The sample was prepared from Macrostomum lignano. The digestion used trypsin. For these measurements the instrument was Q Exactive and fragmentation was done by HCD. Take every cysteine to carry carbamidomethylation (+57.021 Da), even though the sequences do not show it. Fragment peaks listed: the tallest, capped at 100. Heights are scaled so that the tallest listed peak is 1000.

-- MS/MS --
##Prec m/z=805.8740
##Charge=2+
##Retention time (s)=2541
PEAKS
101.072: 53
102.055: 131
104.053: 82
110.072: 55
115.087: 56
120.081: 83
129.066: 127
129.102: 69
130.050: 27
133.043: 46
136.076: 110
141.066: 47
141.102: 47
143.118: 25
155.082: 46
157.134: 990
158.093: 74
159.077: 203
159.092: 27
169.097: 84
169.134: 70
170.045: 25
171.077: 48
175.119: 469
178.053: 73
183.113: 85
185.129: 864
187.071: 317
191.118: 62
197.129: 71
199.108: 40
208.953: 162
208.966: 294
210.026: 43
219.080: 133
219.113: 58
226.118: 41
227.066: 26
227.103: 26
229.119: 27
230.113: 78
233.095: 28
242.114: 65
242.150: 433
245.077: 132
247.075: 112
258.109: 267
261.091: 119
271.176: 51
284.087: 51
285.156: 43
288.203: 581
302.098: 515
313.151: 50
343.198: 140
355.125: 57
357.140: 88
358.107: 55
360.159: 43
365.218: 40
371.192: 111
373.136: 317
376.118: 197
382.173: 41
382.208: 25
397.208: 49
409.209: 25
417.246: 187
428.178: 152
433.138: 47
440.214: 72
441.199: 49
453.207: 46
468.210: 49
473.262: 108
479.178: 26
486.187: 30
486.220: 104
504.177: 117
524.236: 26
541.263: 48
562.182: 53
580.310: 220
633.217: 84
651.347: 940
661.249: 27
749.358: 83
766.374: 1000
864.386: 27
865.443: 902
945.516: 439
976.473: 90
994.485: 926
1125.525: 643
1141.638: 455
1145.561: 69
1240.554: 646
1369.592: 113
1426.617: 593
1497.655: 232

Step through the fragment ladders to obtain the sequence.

Neutral mass 1609.733 Da (precursor m/z 805.8740, 2+).

The y ions, taken from the C-terminus, build up from water plus a proton (19.018):
y1 175.119: +156.101 = R
y2 288.203: +113.084 = L/I
y3 417.246: +129.043 = E
y4 580.310: +163.064 = Y
y5 651.347: +71.037 = A
y6 766.374: +115.027 = D
y7 865.443: +99.069 = V
y8 994.485: +129.042 = E
y9 1125.525: +131.040 = M
y10 1240.554: +115.029 = D
y11 1369.592: +129.038 = E
y12 1426.617: +57.025 = G
y13 1497.655: +71.038 = A
Last y ion to MH+: 113.09 = L/I

b series read N-terminus first; origin at a proton (1.007):
b2 185.129: +184.122 = possibly A + L/I (order not shown)
b3 242.150: +57.021 = G
b4 371.192: +129.042 = E
b5 486.220: +115.028 = D

IAGEDMEVDAYELR matches; calculated mass 1609.729 Da. These steps cannot tell L from I.

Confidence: almost certain, 99%
Annotation:
mz,ion
101.072,internal AG-CO
102.055,Imm-E
104.053,Imm-M
129.066,internal AG
136.076,Imm-Y
157.134,a2
158.093,y1-NH3
159.077,internal GE-CO
175.119,y1
185.129,b2
187.071,internal GE
219.080,internal DM-CO
227.066,internal ED-H2O
229.119,internal EV
233.095,internal ME-CO
242.150,b3
245.077,internal ED
247.075,internal DM
258.109,internal AGE
261.091,internal ME
271.176,y2-NH3
284.087,internal GED-H2O
288.203,y2
302.098,internal GED
343.198,a4
358.107,internal EDM-H2O
360.159,internal MEV
371.192,b4
373.136,internal AGED
376.118,internal EDM
417.246,y3
433.138,internal GEDM
468.210,b5-H2O
479.178,internal DAYE
486.220,b5
580.310,y4
651.347,y5
766.374,y6
865.443,y7
976.473,y8-H2O
994.485,y8
1125.525,y9
1240.554,y10
1369.592,y11
1426.617,y12
1497.655,y13